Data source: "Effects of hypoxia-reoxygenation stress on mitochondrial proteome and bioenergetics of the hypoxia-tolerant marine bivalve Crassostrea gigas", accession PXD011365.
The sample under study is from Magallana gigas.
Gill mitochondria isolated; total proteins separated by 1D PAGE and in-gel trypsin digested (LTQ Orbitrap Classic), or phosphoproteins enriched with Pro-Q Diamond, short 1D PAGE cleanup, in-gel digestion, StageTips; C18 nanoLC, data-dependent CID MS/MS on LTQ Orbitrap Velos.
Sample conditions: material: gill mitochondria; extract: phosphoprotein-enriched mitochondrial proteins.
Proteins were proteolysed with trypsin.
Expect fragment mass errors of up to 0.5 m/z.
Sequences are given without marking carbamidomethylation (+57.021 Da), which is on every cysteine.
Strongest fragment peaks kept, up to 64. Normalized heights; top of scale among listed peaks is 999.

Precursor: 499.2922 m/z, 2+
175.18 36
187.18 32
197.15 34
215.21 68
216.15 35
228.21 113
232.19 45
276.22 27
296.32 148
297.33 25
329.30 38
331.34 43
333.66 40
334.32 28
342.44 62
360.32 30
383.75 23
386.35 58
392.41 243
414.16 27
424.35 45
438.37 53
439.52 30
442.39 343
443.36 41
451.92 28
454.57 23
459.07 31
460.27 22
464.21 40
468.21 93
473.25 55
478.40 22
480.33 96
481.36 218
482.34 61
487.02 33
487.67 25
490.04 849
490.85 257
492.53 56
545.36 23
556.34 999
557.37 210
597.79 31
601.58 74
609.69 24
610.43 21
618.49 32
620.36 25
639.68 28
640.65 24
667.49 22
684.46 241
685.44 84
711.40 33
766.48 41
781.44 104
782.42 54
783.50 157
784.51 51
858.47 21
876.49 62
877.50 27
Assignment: LTVQPVQGR (very high, 99%)
Calculated monoisotopic mass: 996.5716 Da; Precursor mass error: -1.8 ppm; Matched intensity: 61%; Bonds covered: 6 of 8; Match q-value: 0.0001; Observed mass: 996.570 Da
Annotated peaks:
175.18 36 y1
187.18 32 a2
197.15 34 b2-H2O
215.21 68 unassigned
216.15 35 unassigned
228.21 113 unassigned
232.19 45 y2
276.22 27 unassigned
296.32 148 b3-H2O
297.33 25 unassigned
329.30 38 unassigned
331.34 43 unassigned
333.66 40 unassigned
334.32 28 unassigned
342.44 62 unassigned
360.32 30 y3
383.75 23 unassigned
386.35 58 unassigned
392.41 243 y7²⁺
414.16 27 unassigned
424.35 45 b4-H2O
438.37 53 unassigned
439.52 30 unassigned
442.39 343 b4
443.36 41 b4 iso1
451.92 28 unassigned
454.57 23 unassigned
459.07 31 unassigned
460.27 22 unassigned
464.21 40 unassigned
468.21 93 unassigned
473.25 55 unassigned
478.40 22 unassigned
480.33 96 unassigned
481.36 218 unassigned
482.34 61 unassigned
487.02 33 unassigned
487.67 25 unassigned
490.04 849 parent-H2O²⁺
490.85 257 unassigned
492.53 56 unassigned
545.36 23 unassigned
556.34 999 y5
557.37 210 y5 iso1
597.79 31 unassigned
601.58 74 unassigned
609.69 24 unassigned
610.43 21 a6
618.49 32 unassigned
620.36 25 b6-H2O
639.68 28 unassigned
640.65 24 unassigned
667.49 22 unassigned
684.46 241 y6
685.44 84 y6 iso1
711.40 33 unassigned
766.48 41 unassigned
781.44 104 unassigned
782.42 54 unassigned
783.50 157 y7
784.51 51 y7 iso1
858.47 21 unassigned
876.49 62 unassigned
877.50 27 unassigned